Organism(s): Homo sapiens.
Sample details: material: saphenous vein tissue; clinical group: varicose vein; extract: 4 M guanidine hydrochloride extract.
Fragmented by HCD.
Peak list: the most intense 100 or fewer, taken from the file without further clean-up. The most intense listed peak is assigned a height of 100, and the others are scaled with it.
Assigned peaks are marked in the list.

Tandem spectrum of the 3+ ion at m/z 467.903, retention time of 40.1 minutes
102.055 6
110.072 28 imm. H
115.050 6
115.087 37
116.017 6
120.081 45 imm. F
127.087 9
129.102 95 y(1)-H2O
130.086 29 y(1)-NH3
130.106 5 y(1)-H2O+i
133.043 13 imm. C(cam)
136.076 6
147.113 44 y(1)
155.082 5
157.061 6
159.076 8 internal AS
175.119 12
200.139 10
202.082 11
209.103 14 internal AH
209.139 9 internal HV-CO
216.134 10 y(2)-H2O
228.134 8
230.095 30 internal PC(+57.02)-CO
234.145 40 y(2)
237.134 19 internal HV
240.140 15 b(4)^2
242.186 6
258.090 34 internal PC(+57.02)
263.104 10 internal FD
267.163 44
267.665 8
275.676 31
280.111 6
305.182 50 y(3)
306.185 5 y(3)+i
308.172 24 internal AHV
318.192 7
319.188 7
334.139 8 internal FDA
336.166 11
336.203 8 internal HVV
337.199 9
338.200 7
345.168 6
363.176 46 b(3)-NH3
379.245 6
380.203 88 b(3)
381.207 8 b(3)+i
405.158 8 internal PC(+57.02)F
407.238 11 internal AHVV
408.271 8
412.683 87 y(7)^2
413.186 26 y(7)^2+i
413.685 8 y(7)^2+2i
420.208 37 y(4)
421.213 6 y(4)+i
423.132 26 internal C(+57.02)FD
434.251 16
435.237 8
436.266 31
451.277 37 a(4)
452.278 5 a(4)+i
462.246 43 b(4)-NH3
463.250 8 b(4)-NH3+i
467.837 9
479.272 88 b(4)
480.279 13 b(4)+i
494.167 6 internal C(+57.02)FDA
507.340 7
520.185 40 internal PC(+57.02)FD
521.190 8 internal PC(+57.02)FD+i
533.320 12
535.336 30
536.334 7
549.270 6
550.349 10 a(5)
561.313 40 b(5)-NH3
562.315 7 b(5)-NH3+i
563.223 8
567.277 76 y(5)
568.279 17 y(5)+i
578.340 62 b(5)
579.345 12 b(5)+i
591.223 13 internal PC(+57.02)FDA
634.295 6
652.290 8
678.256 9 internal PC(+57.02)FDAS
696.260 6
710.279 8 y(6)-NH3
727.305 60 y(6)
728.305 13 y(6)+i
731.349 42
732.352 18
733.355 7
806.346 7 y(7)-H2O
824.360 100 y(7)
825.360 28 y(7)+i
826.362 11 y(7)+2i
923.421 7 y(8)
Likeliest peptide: (+43.01)-KAHVVPC(+57.02)FDASK
Posterior probability: 0.99
Modifications: carbamylation on the N-terminus and carbamidomethylation on C7
Chemical formula: C61H96N18O18S
Theoretical neutral mass: 1400.6871 Da
Observed mass: 1400.687 Da
Order not shown by the fragments: K1-H3